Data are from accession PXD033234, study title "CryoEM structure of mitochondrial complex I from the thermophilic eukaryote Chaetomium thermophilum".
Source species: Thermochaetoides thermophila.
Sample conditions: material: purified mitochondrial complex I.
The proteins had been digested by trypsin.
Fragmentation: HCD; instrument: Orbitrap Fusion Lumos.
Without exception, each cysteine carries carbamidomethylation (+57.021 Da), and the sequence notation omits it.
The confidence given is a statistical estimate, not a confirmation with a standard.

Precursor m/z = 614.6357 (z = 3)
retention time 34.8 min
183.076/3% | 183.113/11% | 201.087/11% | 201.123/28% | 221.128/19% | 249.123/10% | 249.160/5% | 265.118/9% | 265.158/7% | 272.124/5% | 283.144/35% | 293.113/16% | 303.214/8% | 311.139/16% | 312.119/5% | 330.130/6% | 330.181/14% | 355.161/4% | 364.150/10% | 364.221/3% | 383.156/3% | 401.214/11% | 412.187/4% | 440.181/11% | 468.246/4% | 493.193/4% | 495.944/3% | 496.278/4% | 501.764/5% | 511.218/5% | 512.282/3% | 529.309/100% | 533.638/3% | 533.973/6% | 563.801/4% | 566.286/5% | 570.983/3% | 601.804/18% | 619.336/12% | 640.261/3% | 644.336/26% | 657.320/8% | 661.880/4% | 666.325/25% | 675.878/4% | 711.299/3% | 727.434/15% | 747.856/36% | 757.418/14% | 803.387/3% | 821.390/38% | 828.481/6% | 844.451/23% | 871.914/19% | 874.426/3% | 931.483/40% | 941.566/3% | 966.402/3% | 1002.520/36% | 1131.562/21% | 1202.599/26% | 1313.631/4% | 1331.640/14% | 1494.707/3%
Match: VTFYEAEASSIDPERK [very strong, 99%]
Mods: none; Formula: C81H124N20O29; Neutral mass: 1840.885 Da; Order taken from the database: P13-E14, R15-K16
Annotated peaks: y4 at 529.309, y8 at 931.483, y14 2+ at 821.390, y9 at 1002.520, y13 2+ at 747.856, internal FY-CO at 283.144, b2 at 201.123, y5 at 644.336, y11 at 1202.599, y12 2+ at 666.325, y7 at 844.451, y10 at 1131.562, y15 2+ at 871.914, internal TF-CO at 221.128, y11 2+ at 601.804, internal YE at 293.113, internal FY at 311.139, b3-H2O at 330.181, y12 at 1331.640, y6 at 757.418, internal EA at 201.087, b2-H2O at 183.113, internal FYE at 440.181, internal TF at 249.123, internal YEA at 364.150, internal YE-CO at 265.118, y2 at 303.214, y12-H2O 2+ at 657.320, y4 2+ at 265.158, internal EAE at 330.130, y9 2+ at 501.764, internal FYEA at 511.218, internal AEA at 272.124, internal EAE-H2O at 312.119, y10 2+ at 566.286, internal TFY at 412.187, internal YEAE at 493.193, y12-H2O at 1313.631, internal EA-H2O at 183.076, y13 at 1494.707, y4-NH3 at 512.282